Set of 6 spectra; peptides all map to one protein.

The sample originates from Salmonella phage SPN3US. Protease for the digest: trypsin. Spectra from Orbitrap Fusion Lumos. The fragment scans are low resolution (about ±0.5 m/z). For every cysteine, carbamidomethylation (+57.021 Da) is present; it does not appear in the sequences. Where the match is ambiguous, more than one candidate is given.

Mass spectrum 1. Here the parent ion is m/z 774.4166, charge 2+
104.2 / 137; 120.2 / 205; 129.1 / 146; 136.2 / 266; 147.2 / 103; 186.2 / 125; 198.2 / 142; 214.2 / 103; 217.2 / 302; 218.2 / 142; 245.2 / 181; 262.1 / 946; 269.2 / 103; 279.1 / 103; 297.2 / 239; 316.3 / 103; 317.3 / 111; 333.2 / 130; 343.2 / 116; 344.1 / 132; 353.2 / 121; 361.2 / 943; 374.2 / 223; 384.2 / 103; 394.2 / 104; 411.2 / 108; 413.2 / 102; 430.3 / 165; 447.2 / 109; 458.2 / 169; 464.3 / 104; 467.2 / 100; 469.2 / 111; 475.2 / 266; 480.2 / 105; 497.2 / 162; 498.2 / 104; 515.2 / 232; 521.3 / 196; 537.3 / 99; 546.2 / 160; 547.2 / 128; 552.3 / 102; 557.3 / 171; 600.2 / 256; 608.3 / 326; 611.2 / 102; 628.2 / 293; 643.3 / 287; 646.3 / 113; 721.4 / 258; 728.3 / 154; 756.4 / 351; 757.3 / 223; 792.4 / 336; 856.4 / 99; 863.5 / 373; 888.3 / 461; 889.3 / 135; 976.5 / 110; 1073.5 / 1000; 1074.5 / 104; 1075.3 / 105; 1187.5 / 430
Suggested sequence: M[+15.9949]NVNPLAALSGFVAK (prob. 0.99)
Annotated peaks:
104.2 / 137 <none>; 120.2 / 205 <none>; 129.1 / 146 <y1-H2O>; 136.2 / 266 <none>; 147.2 / 103 <y1>; 186.2 / 125 <none>; 198.2 / 142 <none>; 214.2 / 103 <none>; 217.2 / 302 <none>; 218.2 / 142 <none>; 245.2 / 181 <none>; 262.1 / 946 <b2>; 269.2 / 103 <none>; 279.1 / 103 <none>; 297.2 / 239 <none>; 316.3 / 103 <none>; 317.3 / 111 <y3>; 333.2 / 130 <a3>; 343.2 / 116 <b3-H2O>; 344.1 / 132 <b3-NH3>; 353.2 / 121 <none>; 361.2 / 943 <b3>; 374.2 / 223 <none>; 384.2 / 103 <none>; 394.2 / 104 <none>; 411.2 / 108 <none>; 413.2 / 102 <none>; 430.3 / 165 <none>; 447.2 / 109 <a4 or y4-NH3>; 458.2 / 169 <b4-NH3>; 464.3 / 104 <y4>; 467.2 / 100 <none>; 469.2 / 111 <none>; 475.2 / 266 <b4>; 480.2 / 105 <none>; 497.2 / 162 <none>; 498.2 / 104 <none>; 515.2 / 232 <none>; 521.3 / 196 <y5>; 537.3 / 99 <y11(2+)>; 546.2 / 160 <none>; 547.2 / 128 <none>; 552.3 / 102 <none>; 557.3 / 171 <none>; 600.2 / 256 <none>; 608.3 / 326 <y6>; 611.2 / 102 <none>; 628.2 / 293 <none>; 643.3 / 287 <none>; 646.3 / 113 <none>; 721.4 / 258 <y7>; 728.3 / 154 <none>; 756.4 / 351 <b7>; 757.3 / 223 <b7 13C>; 792.4 / 336 <y8>; 856.4 / 99 <none>; 863.5 / 373 <y9>; 888.3 / 461 <none>; 889.3 / 135 <none>; 976.5 / 110 <y10>; 1073.5 / 1000 <y11>; 1074.5 / 104 <y11 13C>; 1075.3 / 105 <none>; 1187.5 / 430 <y12>

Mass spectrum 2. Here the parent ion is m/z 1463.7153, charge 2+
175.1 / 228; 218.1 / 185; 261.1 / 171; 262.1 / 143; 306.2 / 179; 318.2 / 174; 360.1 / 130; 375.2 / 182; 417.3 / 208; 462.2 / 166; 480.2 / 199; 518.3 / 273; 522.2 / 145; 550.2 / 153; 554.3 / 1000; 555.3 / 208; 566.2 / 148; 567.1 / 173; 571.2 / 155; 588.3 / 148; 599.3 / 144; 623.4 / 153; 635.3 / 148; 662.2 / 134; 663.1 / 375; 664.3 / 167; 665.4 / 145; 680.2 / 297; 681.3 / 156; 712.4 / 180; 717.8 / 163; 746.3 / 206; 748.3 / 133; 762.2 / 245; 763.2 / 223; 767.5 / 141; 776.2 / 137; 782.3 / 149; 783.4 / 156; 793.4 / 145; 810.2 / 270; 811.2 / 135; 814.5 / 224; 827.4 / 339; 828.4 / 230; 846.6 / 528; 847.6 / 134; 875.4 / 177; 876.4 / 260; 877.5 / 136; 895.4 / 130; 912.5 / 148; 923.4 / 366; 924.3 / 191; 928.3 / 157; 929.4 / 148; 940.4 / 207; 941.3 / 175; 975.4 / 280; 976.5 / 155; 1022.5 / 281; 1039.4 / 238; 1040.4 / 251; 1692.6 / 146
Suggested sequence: FLNFTGM[+15.9949]LVPVPPGFNTYVM[+15.9949]DHIER (prob. 0.99)
Annotated peaks:
175.1 / 228 <y1>; 218.1 / 185 <none>; 261.1 / 171 <b2>; 262.1 / 143 <none>; 306.2 / 179 <none>; 318.2 / 174 <none>; 360.1 / 130 <none>; 375.2 / 182 <b3>; 417.3 / 208 <y3>; 462.2 / 166 <none>; 480.2 / 199 <none>; 518.3 / 273 <none>; 522.2 / 145 <b4>; 550.2 / 153 <none>; 554.3 / 1000 <y4>; 555.3 / 208 <y4 13C>; 566.2 / 148 <none>; 567.1 / 173 <none>; 571.2 / 155 <none>; 588.3 / 148 <none>; 599.3 / 144 <none>; 623.4 / 153 <b5>; 635.3 / 148 <none>; 662.2 / 134 <none>; 663.1 / 375 <b6-NH3>; 664.3 / 167 <b6-NH3 13C>; 665.4 / 145 <none>; 680.2 / 297 <b6>; 681.3 / 156 <b6 13C>; 712.4 / 180 <none>; 717.8 / 163 <none>; 746.3 / 206 <none>; 748.3 / 133 <none>; 762.2 / 245 <none>; 763.2 / 223 <none>; 767.5 / 141 <none>; 776.2 / 137 <none>; 782.3 / 149 <none>; 783.4 / 156 <none>; 793.4 / 145 <none>; 810.2 / 270 <none>; 811.2 / 135 <none>; 814.5 / 224 <none>; 827.4 / 339 <b7>; 828.4 / 230 <b7 13C>; 846.6 / 528 <y14(2+)>; 847.6 / 134 <none>; 875.4 / 177 <none>; 876.4 / 260 <none>; 877.5 / 136 <none>; 895.4 / 130 <none>; 912.5 / 148 <a8>; 923.4 / 366 <b8-NH3>; 924.3 / 191 <b8-NH3 13C>; 928.3 / 157 <none>; 929.4 / 148 <none>; 940.4 / 207 <b8>; 941.3 / 175 <none>; 975.4 / 280 <none>; 976.5 / 155 <none>; 1022.5 / 281 <b9-NH3>; 1039.4 / 238 <b9>; 1040.4 / 251 <none>; 1692.6 / 146 <none>

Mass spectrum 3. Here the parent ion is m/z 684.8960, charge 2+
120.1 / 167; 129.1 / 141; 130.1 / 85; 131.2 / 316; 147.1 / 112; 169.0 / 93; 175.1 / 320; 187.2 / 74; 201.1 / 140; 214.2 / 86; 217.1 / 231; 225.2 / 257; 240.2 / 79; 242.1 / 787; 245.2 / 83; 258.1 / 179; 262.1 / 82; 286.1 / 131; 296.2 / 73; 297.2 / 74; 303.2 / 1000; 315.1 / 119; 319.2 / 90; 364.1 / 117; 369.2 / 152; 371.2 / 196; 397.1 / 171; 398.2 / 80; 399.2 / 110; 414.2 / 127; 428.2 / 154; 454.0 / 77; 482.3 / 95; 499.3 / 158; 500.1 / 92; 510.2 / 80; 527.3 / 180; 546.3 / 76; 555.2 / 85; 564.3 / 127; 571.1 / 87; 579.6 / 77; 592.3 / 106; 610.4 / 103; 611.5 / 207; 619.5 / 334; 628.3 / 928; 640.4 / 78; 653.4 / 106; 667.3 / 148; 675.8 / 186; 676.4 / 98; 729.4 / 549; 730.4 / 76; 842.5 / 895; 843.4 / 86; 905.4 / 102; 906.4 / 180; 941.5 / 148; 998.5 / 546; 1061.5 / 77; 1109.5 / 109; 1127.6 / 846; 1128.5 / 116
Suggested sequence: IQEGVLTPIDKR (prob. 0.99)
Annotated peaks:
120.1 / 167 <none>; 129.1 / 141 <none>; 130.1 / 85 <none>; 131.2 / 316 <none>; 147.1 / 112 <none>; 169.0 / 93 <none>; 175.1 / 320 <y1>; 187.2 / 74 <none>; 201.1 / 140 <none>; 214.2 / 86 <a2>; 217.1 / 231 <none>; 225.2 / 257 <b2-NH3>; 240.2 / 79 <none>; 242.1 / 787 <b2>; 245.2 / 83 <none>; 258.1 / 179 <none>; 262.1 / 82 <none>; 286.1 / 131 <y2-NH3>; 296.2 / 73 <none>; 297.2 / 74 <none>; 303.2 / 1000 <y2>; 315.1 / 119 <none>; 319.2 / 90 <none>; 364.1 / 117 <none>; 369.2 / 152 <none>; 371.2 / 196 <b3>; 397.1 / 171 <none>; 398.2 / 80 <none>; 399.2 / 110 <none>; 414.2 / 127 <none>; 428.2 / 154 <b4>; 454.0 / 77 <none>; 482.3 / 95 <none>; 499.3 / 158 <a5>; 500.1 / 92 <none>; 510.2 / 80 <b5-NH3>; 527.3 / 180 <b5>; 546.3 / 76 <none>; 555.2 / 85 <none>; 564.3 / 127 <y10(2+)>; 571.1 / 87 <none>; 579.6 / 77 <none>; 592.3 / 106 <none>; 610.4 / 103 <none>; 611.5 / 207 <none>; 619.5 / 334 <y11-H2O(2+)>; 628.3 / 928 <y5>; 640.4 / 78 <b6>; 653.4 / 106 <none>; 667.3 / 148 <none>; 675.8 / 186 <precursor-H2O(2+)>; 676.4 / 98 <none>; 729.4 / 549 <y6>; 730.4 / 76 <y6 13C>; 842.5 / 895 <y7>; 843.4 / 86 <y7 13C>; 905.4 / 102 <none>; 906.4 / 180 <none>; 941.5 / 148 <y8>; 998.5 / 546 <y9>; 1061.5 / 77 <none>; 1109.5 / 109 <none>; 1127.6 / 846 <y10>; 1128.5 / 116 <y10 13C>

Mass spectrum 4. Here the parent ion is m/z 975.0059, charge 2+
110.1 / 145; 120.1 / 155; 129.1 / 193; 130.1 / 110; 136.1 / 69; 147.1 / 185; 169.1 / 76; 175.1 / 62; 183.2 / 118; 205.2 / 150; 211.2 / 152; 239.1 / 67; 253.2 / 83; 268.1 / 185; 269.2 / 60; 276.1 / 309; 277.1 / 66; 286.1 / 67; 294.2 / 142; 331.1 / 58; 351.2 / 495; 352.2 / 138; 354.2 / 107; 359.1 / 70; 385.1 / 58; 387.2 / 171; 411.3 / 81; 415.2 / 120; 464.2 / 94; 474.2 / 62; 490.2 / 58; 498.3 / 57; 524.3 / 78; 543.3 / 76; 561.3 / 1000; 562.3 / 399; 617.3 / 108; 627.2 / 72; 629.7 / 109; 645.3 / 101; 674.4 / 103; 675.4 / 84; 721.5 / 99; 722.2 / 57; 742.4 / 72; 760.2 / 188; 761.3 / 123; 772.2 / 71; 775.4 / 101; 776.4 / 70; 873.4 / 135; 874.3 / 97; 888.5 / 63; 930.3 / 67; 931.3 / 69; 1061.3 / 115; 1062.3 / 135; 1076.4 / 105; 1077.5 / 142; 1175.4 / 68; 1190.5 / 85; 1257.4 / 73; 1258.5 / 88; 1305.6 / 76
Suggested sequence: FGAMTHDLGMLTLPIGFK (prob. 0.99)
Annotated peaks:
110.1 / 145 <imm H>; 120.1 / 155 <none>; 129.1 / 193 <y1-H2O>; 130.1 / 110 <none>; 136.1 / 69 <none>; 147.1 / 185 <y1>; 169.1 / 76 <none>; 175.1 / 62 <none>; 183.2 / 118 <none>; 205.2 / 150 <b2>; 211.2 / 152 <none>; 239.1 / 67 <none>; 253.2 / 83 <none>; 268.1 / 185 <none>; 269.2 / 60 <none>; 276.1 / 309 <b3>; 277.1 / 66 <none>; 286.1 / 67 <none>; 294.2 / 142 <y2>; 331.1 / 58 <none>; 351.2 / 495 <y3>; 352.2 / 138 <y3 13C>; 354.2 / 107 <none>; 359.1 / 70 <none>; 385.1 / 58 <none>; 387.2 / 171 <none>; 411.3 / 81 <none>; 415.2 / 120 <none>; 464.2 / 94 <y4>; 474.2 / 62 <none>; 490.2 / 58 <b5-H2O>; 498.3 / 57 <none>; 524.3 / 78 <none>; 543.3 / 76 <y5-H2O>; 561.3 / 1000 <y5>; 562.3 / 399 <y5 13C>; 617.3 / 108 <a6>; 627.2 / 72 <b6-H2O>; 629.7 / 109 <none>; 645.3 / 101 <b6>; 674.4 / 103 <y6>; 675.4 / 84 <none>; 721.5 / 99 <y13(2+)>; 722.2 / 57 <none>; 742.4 / 72 <b7-H2O>; 760.2 / 188 <b7>; 761.3 / 123 <none>; 772.2 / 71 <y14(2+)>; 775.4 / 101 <y7>; 776.4 / 70 <none>; 873.4 / 135 <b8>; 874.3 / 97 <b8 13C>; 888.5 / 63 <y8>; 930.3 / 67 <b9>; 931.3 / 69 <none>; 1061.3 / 115 <b10>; 1062.3 / 135 <none>; 1076.4 / 105 <y10>; 1077.5 / 142 <none>; 1175.4 / 68 <none>; 1190.5 / 85 <none>; 1257.4 / 73 <b12-H2O>; 1258.5 / 88 <none>; 1305.6 / 76 <none>

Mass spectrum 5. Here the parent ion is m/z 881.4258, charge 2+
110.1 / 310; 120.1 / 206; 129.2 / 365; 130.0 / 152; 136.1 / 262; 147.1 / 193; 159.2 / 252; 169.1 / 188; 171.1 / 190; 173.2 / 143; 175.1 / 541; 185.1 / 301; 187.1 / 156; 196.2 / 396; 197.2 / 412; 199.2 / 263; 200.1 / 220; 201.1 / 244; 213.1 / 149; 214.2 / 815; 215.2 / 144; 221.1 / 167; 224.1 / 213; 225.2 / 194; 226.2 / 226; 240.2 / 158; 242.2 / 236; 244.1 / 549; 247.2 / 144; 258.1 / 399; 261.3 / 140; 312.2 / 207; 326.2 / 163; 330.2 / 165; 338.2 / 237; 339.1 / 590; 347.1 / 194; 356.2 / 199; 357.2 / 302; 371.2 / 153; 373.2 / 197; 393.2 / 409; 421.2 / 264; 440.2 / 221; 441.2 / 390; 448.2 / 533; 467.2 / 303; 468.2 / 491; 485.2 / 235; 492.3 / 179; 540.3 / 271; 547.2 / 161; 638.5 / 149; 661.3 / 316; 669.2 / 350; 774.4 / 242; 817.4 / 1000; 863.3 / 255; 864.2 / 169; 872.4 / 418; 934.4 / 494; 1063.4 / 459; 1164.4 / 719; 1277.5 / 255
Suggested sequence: QINELTECLNVTGDR (prob. 0.99)
Annotated peaks:
110.1 / 310 <none>; 120.1 / 206 <none>; 129.2 / 365 <none>; 130.0 / 152 <none>; 136.1 / 262 <none>; 147.1 / 193 <none>; 159.2 / 252 <none>; 169.1 / 188 <none>; 171.1 / 190 <none>; 173.2 / 143 <none>; 175.1 / 541 <y1>; 185.1 / 301 <none>; 187.1 / 156 <none>; 196.2 / 396 <none>; 197.2 / 412 <none>; 199.2 / 263 <none>; 200.1 / 220 <none>; 201.1 / 244 <none>; 213.1 / 149 <none>; 214.2 / 815 <a2>; 215.2 / 144 <none>; 221.1 / 167 <none>; 224.1 / 213 <b2-H2O>; 225.2 / 194 <none>; 226.2 / 226 <none>; 240.2 / 158 <none>; 242.2 / 236 <b2>; 244.1 / 549 <none>; 247.2 / 144 <none>; 258.1 / 399 <none>; 261.3 / 140 <none>; 312.2 / 207 <none>; 326.2 / 163 <none>; 330.2 / 165 <none>; 338.2 / 237 <b3-H2O>; 339.1 / 590 <b3-NH3>; 347.1 / 194 <y3>; 356.2 / 199 <b3>; 357.2 / 302 <none>; 371.2 / 153 <none>; 373.2 / 197 <none>; 393.2 / 409 <none>; 421.2 / 264 <none>; 440.2 / 221 <none>; 441.2 / 390 <none>; 448.2 / 533 <y4>; 467.2 / 303 <b4-H2O>; 468.2 / 491 <b4-NH3 or y8(2+)>; 485.2 / 235 <b4>; 492.3 / 179 <none>; 540.3 / 271 <none>; 547.2 / 161 <y5>; 638.5 / 149 <none>; 661.3 / 316 <y6>; 669.2 / 350 <none>; 774.4 / 242 <y7>; 817.4 / 1000 <y14(2+)>; 863.3 / 255 <none>; 864.2 / 169 <none>; 872.4 / 418 <precursor-H2O(2+)>; 934.4 / 494 <y8>; 1063.4 / 459 <y9>; 1164.4 / 719 <y10>; 1277.5 / 255 <y11>

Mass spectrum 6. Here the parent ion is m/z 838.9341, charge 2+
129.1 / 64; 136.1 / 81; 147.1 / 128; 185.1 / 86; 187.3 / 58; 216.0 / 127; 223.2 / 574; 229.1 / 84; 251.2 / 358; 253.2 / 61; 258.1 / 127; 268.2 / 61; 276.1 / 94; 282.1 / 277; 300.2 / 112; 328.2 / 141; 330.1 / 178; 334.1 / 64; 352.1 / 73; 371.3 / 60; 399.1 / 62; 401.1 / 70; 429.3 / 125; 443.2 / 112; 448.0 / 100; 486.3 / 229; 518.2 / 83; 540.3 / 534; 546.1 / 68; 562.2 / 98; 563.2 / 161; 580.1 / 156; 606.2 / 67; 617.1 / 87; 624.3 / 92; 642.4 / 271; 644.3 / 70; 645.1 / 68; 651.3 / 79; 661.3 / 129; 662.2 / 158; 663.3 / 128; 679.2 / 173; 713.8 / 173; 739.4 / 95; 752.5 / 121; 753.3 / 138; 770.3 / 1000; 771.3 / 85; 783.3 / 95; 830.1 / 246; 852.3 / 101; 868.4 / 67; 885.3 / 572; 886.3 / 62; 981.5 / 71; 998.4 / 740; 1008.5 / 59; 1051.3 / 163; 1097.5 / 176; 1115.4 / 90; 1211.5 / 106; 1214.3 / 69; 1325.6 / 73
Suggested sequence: SYTNNVIDQRPIEK (prob. 0.99)
Annotated peaks:
129.1 / 64 <y1-H2O>; 136.1 / 81 <imm Y>; 147.1 / 128 <y1>; 185.1 / 86 <none>; 187.3 / 58 <none>; 216.0 / 127 <none>; 223.2 / 574 <a2>; 229.1 / 84 <none>; 251.2 / 358 <b2>; 253.2 / 61 <none>; 258.1 / 127 <y2-H2O>; 268.2 / 61 <none>; 276.1 / 94 <y2>; 282.1 / 277 <none>; 300.2 / 112 <none>; 328.2 / 141 <none>; 330.1 / 178 <none>; 334.1 / 64 <b3-H2O>; 352.1 / 73 <b3>; 371.3 / 60 <y3-H2O>; 399.1 / 62 <none>; 401.1 / 70 <none>; 429.3 / 125 <none>; 443.2 / 112 <y7(2+)>; 448.0 / 100 <b4-H2O>; 486.3 / 229 <y4>; 518.2 / 83 <none>; 540.3 / 534 <y9-H2O(2+)>; 546.1 / 68 <none>; 562.2 / 98 <b5-H2O>; 563.2 / 161 <b5-NH3>; 580.1 / 156 <b5>; 606.2 / 67 <y10(2+)>; 617.1 / 87 <none>; 624.3 / 92 <y5-H2O>; 642.4 / 271 <y5>; 644.3 / 70 <none>; 645.1 / 68 <none>; 651.3 / 79 <a6>; 661.3 / 129 <b6-H2O>; 662.2 / 158 <b6-NH3>; 663.3 / 128 <none>; 679.2 / 173 <b6>; 713.8 / 173 <y12(2+)>; 739.4 / 95 <none>; 752.5 / 121 <none>; 753.3 / 138 <y6-NH3>; 770.3 / 1000 <y6>; 771.3 / 85 <y6 13C>; 783.3 / 95 <none>; 830.1 / 246 <precursor-H2O(2+)>; 852.3 / 101 <none>; 868.4 / 67 <y7-NH3>; 885.3 / 572 <y7>; 886.3 / 62 <y7 13C>; 981.5 / 71 <y8-NH3>; 998.4 / 740 <y8>; 1008.5 / 59 <none>; 1051.3 / 163 <none>; 1097.5 / 176 <y9>; 1115.4 / 90 <none>; 1211.5 / 106 <y10>; 1214.3 / 69 <none>; 1325.6 / 73 <y11>

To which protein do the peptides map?
Uncharacterized protein (SPN3US_0214, G5DEV7).

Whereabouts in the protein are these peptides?
MNVNPLAALSGFVAK (1-15), FLNFTGMLVPVPPGFNTYVMDHIER (51-75), IQEGVLTPIDKR (86-97), FGAMTHDLGMLTLPIGFK (98-115), SYTNNVIDQRPIEK (138-151), QINELTECLNVTGDR (228-242).

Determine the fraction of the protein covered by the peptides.
They cover 99 of 251 residues (39%).